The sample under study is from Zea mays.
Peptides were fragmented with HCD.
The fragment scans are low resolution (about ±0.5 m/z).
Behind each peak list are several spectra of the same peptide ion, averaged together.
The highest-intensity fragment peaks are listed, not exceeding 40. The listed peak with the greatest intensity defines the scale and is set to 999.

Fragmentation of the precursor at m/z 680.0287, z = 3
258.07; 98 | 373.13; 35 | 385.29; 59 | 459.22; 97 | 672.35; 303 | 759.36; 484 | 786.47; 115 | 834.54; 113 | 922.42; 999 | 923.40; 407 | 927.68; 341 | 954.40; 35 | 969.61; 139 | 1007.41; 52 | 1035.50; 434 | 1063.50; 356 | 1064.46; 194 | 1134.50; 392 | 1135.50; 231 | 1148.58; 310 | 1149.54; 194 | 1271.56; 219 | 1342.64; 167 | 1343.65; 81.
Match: IADALVIAHAGGSALWESTR
Probability: 90%
PTMs: none; Molecular formula: C90H144N26O28; Monoisotopic mass: 2037.0643 Da; Cleavages seen: 6 of 19; Residues the ladder does not order: I1-A2, D3-A4, L5-I7, G11-R20
Explained peaks:
258.07  y2-H2O
834.54  y16^2
927.68  y18^2
1063.50  y10
1064.46  y10 M+1
1134.50  y11
1135.50  y11 M+1
1271.56  y12
1342.64  y13
1343.65  y13 M+1